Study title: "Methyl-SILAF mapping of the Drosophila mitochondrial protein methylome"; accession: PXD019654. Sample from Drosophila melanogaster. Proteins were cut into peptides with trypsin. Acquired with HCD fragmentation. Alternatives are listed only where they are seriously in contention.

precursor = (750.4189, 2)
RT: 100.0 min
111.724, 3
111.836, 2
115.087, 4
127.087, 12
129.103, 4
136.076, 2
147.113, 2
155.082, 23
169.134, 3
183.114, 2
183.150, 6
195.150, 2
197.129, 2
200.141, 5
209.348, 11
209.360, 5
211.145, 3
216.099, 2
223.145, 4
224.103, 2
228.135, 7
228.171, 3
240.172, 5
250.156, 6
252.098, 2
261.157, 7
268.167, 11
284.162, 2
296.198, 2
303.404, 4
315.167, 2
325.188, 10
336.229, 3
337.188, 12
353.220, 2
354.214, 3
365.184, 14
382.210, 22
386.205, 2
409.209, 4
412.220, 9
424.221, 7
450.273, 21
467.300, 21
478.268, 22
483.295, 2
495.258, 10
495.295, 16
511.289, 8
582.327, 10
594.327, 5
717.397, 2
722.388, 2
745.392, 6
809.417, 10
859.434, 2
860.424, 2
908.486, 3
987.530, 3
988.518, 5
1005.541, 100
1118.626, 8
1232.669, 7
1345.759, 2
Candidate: GPLNIPVSQVAYNK
Match probability: 0.99
PTMs: none
Monoisotopic mass: 1498.8144 Da
Matched intensity: 80%
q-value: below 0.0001
Precursor neutral mass: 1498.823 Da
Assignments: {"y9+": 1005.541, "b2+": 155.082, "b5-NH3+": 478.268, "b4+": 382.210, "a5+": 467.300, "b5+": 495.295, "b4-NH3+": 365.184, "a2+": 127.087, "b3+": 268.167, "PVSQVA internal": 582.327, "y7+": 809.417, "PLN internal": 325.188, "y4+": 495.258, "PVSQ internal": 412.220, "y10+": 1118.626, "PVSQV internal": 511.289, "LN internal": 228.135, "y11+": 1232.669, "y3+": 424.221, "y2+": 261.157, "PL-CO internal": 183.150, "b3-H2O+": 250.156, "y9-NH3+": 988.518, "y5+": 594.327, "LN-CO internal": 200.141, "a3+": 240.172, "y1-H2O+": 129.103, "a4+": 354.214, "PV-CO internal": 169.134, "PL internal": 211.145, "y8+": 908.486, "y9-H2O+": 987.530, "SQVA internal": 386.205, "immonium Y": 136.076, "VSQ internal": 315.167, "PV internal": 197.129, "y6+": 722.388, "y1+": 147.113, "SQ internal": 216.099, "PVS internal": 284.162, "y12+": 1345.759}